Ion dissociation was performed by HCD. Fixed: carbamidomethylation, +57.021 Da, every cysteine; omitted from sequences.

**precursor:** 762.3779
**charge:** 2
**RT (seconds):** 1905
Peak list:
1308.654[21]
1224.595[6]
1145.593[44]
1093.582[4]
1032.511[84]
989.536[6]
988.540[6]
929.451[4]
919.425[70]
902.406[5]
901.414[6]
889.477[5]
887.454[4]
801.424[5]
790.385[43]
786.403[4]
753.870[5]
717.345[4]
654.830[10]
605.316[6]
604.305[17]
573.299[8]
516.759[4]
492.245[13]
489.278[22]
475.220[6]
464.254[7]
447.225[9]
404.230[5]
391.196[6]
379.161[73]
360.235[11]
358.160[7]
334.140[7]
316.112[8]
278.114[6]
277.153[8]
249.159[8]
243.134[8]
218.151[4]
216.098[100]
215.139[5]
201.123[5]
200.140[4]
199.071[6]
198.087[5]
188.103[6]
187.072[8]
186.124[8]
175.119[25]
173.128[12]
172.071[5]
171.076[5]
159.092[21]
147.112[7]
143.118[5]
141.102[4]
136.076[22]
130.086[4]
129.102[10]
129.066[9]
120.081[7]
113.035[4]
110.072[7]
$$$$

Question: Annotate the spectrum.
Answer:
- 175.12: y1
- 360.24: y3
- 489.28: y4
- 604.31: y5
- 790.39: y6
- 919.43: y7
- 1032.51: y8
- 516.76: y8++
- 1145.59: y9
- 573.30: y9++
- 1308.65: y10
- 654.83: y10++
- 216.10: b2
- 379.16: b3
- 492.25: b4
- 901.41: y7-H2O
- 902.41: y7-NH3
- 198.09: b2-H2O
- 199.07: b2-NH3
- 475.22: b4-NH3
- 717.35: b6-NH3
- 188.10: a2
- 464.25: a4
- 753.87: p-NH3++
- 186.12: int GK
- 187.07: int EG
- 215.14: int LE-CO
- 243.13: int LE
- 249.16: int YL-CO
- 277.15: int YL
- 278.11: int NY
- 391.20: int NYL
- 136.08: Y immonium
- 159.09: W immonium

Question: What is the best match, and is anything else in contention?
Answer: TNYLLEWDEGKR (99%)